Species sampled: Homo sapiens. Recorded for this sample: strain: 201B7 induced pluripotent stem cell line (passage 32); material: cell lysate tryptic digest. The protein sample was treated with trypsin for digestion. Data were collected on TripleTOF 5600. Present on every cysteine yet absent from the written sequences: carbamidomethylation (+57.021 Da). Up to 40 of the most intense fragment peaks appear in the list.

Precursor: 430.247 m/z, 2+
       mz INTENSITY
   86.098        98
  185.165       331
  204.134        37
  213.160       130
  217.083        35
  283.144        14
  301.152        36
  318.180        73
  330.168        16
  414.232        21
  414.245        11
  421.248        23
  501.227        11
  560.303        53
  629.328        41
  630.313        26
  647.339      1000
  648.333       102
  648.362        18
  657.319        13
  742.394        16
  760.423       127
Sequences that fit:
  VISELNGK | high, 99%
PTMs: none
Formula: C37H66N10O13
Monoisotopic mass: 858.4811 Da
Share of listed intensity explained: 92%
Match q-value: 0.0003
Order not shown by the fragments: E4-L5, G7-K8
Labelled peaks: 86.098 = immonium L/I, 185.165 = a2, 204.134 = y2, 213.160 = b2, 217.083 = int(SE), 301.152 = y3-17, 318.180 = y3, 330.168 = int(ISE), 414.232 = y4-17, 421.248 = precursor-18^2, 560.303 = y5, 629.328 = y6-18, 630.313 = y6-17, 647.339 = y6, 760.423 = y7